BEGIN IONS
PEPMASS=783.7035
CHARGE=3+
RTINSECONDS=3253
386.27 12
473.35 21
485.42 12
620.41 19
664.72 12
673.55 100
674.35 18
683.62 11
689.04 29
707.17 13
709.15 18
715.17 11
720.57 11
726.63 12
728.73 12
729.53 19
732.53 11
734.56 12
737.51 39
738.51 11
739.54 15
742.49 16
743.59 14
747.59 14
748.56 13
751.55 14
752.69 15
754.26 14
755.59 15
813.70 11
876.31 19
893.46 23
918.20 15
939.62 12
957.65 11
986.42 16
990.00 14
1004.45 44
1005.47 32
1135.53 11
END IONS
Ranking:
#1 GEALSEM(ox)AAGAPINQIC(cam)FSPNR	90%
Modifications: oxidation on M7 and carbamidomethylation on C17
Monoisotopic mass: 2348.0889 Da
Share of listed intensity explained: 50%
Cleavages seen: 9 of 21
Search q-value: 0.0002
Taxon: Trypanosoma cruzi
Neutral mass: 2348.089 Da
Order taken from the database: G1-L4, S5-A9, P12-I13, N14-Q15, I16-C17, P20-R22
Fragment assignments: {"386.27": "y(3)", "473.35": "y(4)", "620.41": "y(5)", "893.46": "y(7)", "1135.53": "y(9)", "673.55": "y(11)²⁺", "709.15": "y(12)²⁺", "737.51": "y(13)²⁺", "990.00": "y(18)²⁺", "876.31": "b(9)", "1004.45": "b(11)", "986.42": "b(11)-H2O", "1005.47": "b(11)+i"}

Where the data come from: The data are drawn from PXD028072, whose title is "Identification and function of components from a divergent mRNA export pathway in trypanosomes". Organism of origin: Trypanosoma cruzi Dm28c. Conditions of this sample: strain: Dm28c; genotype: wild type. Proteins were digested with trypsin. Analysis was carried out on LTQ Orbitrap XL ETD. Low-resolution MS/MS; allow 0.5 m/z on fragment masses.